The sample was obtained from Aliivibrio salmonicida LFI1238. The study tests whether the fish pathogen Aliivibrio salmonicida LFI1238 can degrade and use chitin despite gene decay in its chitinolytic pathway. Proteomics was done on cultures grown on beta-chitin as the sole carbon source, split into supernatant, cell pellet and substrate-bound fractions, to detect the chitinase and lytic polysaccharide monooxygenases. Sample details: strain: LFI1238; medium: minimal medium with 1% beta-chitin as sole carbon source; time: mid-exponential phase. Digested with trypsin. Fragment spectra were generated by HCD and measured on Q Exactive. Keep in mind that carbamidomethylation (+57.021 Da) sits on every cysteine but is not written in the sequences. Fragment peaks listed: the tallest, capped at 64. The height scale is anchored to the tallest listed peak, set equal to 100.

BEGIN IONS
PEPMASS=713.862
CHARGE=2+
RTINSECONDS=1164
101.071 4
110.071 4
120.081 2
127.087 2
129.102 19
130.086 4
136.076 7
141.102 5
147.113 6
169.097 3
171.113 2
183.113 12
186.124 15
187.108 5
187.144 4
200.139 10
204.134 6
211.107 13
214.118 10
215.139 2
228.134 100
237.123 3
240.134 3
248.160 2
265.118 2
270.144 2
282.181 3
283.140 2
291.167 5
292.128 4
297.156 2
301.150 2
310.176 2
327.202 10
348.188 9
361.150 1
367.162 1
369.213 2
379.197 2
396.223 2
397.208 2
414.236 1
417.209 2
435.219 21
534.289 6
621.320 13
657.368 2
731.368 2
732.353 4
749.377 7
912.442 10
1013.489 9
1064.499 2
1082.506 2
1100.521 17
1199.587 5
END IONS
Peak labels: 147.113 -> y1, 204.134 -> y2, 291.167 -> y3, 348.188 -> y4, 435.219 -> y5, 534.289 -> y6, 621.320 -> y7, 749.377 -> y8, 912.442 -> y9, 1013.489 -> y10, 1100.521 -> y11, 1199.587 -> y12, 228.134 -> b2, 327.202 -> b3, 414.236 -> b4, 129.102 -> y1-H2O, 130.086 -> y1-NH3, 186.124 -> y2-H2O, 187.108 -> y2-NH3, 417.209 -> y5-H2O, 731.368 -> y8-H2O, 732.353 -> y8-NH3, 1082.506 -> y11-H2O, 211.107 -> b2-NH3, 310.176 -> b3-NH3, 396.223 -> b4-H2O, 397.208 -> b4-NH3, 200.139 -> a2, 214.118 -> NV internal, 237.123 -> TY-CO internal, 265.118 -> TY internal, 283.140 -> NVS-H2O internal, 292.128 -> YQ internal, 301.150 -> NVS internal, 101.071 -> imm. Q, 136.076 -> imm. Y
ID: INVSTYQSVSGSGK [very strong, 99%]
Calculated mass: 1425.7100 Da
Bond coverage: 12 of 13
Protein: Aspartate-semialdehyde dehydrogenase (asd, B6EIW4)
Species: Aliivibrio salmonicida
Precursor neutral mass: 1425.709 Da